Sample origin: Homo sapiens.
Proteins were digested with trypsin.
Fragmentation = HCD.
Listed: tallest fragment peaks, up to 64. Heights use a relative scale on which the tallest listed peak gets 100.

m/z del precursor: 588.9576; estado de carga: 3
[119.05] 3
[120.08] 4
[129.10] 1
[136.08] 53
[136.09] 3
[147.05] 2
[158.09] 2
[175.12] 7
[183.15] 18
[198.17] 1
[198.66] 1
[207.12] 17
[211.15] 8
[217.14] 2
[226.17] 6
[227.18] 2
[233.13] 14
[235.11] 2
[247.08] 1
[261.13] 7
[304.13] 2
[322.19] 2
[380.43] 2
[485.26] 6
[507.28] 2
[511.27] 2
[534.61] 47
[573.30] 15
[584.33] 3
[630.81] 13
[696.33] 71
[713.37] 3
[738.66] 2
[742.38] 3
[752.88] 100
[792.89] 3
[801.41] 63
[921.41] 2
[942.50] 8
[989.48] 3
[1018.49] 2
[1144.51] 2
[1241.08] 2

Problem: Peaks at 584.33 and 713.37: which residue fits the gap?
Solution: The interval measures 129.04 and matches glutamate (E), residue mass 129.04.

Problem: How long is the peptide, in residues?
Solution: It contains 13 residues.

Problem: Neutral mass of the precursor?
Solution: Evaluating 3 × (m/z − 1.00728) gives 1763.851 Da.

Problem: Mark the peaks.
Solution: 175.12 -> y1 | 322.19 -> y2 | 485.26 -> y3 | 584.33 -> y4 | 713.37 -> y5 | 989.48 -> y7 | 573.30 -> y8++ | 630.81 -> y9++ | 696.33 -> y10++ | 752.88 -> y11++ | 801.41 -> y12++ | 534.61 -> y12+++ | 261.13 -> b2 | 158.09 -> y1-NH3 | 792.89 -> y12-NH3++ | 233.13 -> a2 | 183.15 -> int. PL-CO | 211.15 -> int. PL | 247.08 -> int. MD | 120.08 -> imm F | 136.08 -> imm Y

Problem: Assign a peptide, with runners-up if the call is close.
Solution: YPLMDRFEEVYFR
Conf.: 99%